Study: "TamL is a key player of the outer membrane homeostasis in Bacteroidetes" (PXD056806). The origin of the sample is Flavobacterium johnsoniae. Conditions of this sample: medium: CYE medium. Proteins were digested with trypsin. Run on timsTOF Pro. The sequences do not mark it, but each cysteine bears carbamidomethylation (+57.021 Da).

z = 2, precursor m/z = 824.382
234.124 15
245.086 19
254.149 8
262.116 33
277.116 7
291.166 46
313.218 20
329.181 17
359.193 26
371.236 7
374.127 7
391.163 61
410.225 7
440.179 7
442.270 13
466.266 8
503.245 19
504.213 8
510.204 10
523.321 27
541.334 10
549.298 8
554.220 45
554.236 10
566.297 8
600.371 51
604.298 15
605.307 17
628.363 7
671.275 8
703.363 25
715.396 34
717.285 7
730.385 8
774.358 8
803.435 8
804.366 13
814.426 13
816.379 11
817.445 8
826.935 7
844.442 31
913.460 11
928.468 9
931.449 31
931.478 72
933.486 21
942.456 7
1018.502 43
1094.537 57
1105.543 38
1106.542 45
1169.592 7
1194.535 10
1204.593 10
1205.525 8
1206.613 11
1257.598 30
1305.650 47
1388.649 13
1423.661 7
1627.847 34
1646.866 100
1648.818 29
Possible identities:
#1 NFEYYSEDPLVSGK [0.99]
Chemical formula: C75H106N16O26
Monoisotopic mass: 1646.7464 Da
From protein: Beta-glucosidase (SAMN05444388_104193, A0A1M5MJ24)
Neutral mass: 1646.749 Da
Order taken from the database: N1-F2, P9-V11, S12-K14
Assigned peaks: 234.124 a2, 262.116 b2, 291.166 y3, 374.127 b3-NH3, 391.163 b3, 440.179 internal FEY, 554.220 b4, 600.371 y6, 715.396 y7, 717.285 b5, 844.442 y8, 913.460 y9-H2O, 931.478 y9, 1094.537 y10, 1257.598 y11
Looks chimeric with: GLGITVSSEVVTGSPDK (2+), giving 359.193 y3, 503.245 y5, 541.334 b6, 628.363 b7, 703.363 y7, 1018.502 y10, 1105.543 y11, 1305.650 y13